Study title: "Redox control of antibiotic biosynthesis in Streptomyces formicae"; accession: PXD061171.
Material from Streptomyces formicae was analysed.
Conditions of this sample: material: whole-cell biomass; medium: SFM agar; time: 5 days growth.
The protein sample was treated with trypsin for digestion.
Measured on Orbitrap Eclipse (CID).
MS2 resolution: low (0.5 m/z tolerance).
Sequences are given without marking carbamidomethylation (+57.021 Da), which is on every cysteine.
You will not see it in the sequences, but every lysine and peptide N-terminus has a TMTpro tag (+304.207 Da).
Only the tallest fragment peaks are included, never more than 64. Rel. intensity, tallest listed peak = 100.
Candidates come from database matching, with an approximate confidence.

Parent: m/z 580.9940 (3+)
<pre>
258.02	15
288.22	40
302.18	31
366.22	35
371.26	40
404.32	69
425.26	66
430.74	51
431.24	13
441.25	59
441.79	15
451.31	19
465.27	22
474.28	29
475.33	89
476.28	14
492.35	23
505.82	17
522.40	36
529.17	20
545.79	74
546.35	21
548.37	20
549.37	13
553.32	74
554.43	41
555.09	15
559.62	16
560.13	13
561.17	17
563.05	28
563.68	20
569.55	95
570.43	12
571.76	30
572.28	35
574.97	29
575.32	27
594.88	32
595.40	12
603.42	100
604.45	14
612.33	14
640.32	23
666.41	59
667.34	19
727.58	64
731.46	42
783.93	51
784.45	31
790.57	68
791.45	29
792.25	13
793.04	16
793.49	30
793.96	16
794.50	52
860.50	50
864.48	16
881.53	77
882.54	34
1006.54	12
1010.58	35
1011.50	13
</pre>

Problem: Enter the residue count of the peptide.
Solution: Length: 12 residues.

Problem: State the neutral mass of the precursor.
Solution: Result 1739.960 Da; calc: (m/z − 1.00728) × 3.

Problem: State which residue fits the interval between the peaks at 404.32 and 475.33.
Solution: Observed 71.01, residue mass 71.04, matched to alanine (A).

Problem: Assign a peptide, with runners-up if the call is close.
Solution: VAQQESQLQHLR
Reliability: very high

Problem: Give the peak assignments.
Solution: b3 at 603.42 | b2 at 475.33 | y7 at 881.53 | y4 at 553.32 | b1 at 404.32 | y3 at 425.26 | b10++ at 727.58 | y5 at 666.41 | y7++ at 441.25 | y6 at 794.50 | b11++ at 783.93 | b5 at 860.50 | b4 at 731.46 | y2 at 288.22 | y8 at 1010.58 | y7 13C at 882.54 | b8++ at 594.88 | precursor-H2O+++ at 574.97 | b6++ at 474.28 | b6-H2O++ at 465.27 | y5 13C at 667.34 | y8++ at 505.82 | y7-NH3 at 864.48 | b3 13C at 604.45 | b2 13C at 476.28 | y8 13C at 1011.50